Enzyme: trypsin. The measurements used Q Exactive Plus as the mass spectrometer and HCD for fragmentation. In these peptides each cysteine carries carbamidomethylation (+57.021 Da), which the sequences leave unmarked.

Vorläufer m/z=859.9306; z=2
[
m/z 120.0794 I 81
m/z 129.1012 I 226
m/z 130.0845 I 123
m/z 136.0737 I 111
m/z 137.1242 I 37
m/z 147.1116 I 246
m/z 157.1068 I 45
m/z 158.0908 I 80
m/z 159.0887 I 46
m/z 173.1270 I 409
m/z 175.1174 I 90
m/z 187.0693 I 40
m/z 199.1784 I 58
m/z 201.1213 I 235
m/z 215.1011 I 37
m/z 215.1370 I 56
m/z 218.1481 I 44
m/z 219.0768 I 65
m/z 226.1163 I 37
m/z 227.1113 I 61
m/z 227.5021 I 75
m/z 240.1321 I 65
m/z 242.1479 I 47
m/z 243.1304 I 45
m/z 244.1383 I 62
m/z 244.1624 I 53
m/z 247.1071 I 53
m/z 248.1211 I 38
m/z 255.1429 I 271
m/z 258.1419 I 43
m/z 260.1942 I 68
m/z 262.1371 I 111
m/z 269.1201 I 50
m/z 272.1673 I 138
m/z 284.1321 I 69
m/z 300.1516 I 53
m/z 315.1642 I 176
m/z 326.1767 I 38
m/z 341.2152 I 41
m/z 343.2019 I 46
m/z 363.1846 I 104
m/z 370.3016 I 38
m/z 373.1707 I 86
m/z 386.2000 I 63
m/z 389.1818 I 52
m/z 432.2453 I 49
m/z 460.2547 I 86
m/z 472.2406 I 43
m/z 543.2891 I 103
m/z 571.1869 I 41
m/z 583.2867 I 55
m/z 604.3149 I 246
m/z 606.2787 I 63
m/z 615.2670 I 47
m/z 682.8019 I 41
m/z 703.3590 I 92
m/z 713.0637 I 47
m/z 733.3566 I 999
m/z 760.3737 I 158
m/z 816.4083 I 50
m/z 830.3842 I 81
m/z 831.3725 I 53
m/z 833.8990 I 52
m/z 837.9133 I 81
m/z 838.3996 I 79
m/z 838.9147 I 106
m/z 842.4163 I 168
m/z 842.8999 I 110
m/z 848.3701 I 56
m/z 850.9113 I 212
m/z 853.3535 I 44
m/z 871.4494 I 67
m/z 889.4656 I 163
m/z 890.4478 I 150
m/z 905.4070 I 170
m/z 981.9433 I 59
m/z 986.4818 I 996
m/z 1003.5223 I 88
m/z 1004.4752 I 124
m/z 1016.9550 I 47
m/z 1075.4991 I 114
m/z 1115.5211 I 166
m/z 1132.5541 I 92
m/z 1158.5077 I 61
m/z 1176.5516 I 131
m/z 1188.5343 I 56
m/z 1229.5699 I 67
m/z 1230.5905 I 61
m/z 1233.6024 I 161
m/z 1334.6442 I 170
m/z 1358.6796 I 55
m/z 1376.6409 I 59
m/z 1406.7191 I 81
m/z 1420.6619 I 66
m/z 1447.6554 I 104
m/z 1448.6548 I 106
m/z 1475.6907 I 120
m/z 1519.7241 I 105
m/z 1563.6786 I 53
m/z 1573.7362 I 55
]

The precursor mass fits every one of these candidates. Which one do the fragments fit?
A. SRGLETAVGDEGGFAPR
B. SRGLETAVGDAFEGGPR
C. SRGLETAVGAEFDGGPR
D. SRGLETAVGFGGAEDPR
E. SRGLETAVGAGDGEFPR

Answer A: SRGLETAVGDEGGFAPR.

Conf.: almost certain, 99%
Assigned peaks:
- 120.0794: imm(F)
- 157.1068: y1-H2O+
- 158.0908: y1-NH3+
- 175.1174: y1+
- 187.0693: EG internal
- 215.1370: LE-CO internal
- 227.1113: b2-NH3+
- 243.1304: LE internal
- 244.1383: b2+
- 255.1429: y2-NH3+
- 272.1673: y2+
- 284.1321: b3-NH3+
- 300.1516: GLE internal
- 326.1767: y3-NH3+
- 343.2019: y3+
- 543.2891: b5+
- 604.3149: y6+
- 606.2787: b13-H2O++
- 733.3566: y7+
- 816.4083: y16++
- 830.3842: y8-H2O+
- 831.3725: y8-NH3+
- 848.3701: y8+
- 850.9113: prec-H2O++
- 871.4494: b9+
- 905.4070: y9+
- 986.4818: b10+
- 1004.4752: y10+
- 1075.4991: y11+
- 1115.5211: b11+
- 1176.5516: y12+
- 1229.5699: b13+
- 1376.6409: b14+
- 1447.6554: b15+
- 1448.6548: b15+ isotope
- 1475.6907: y15+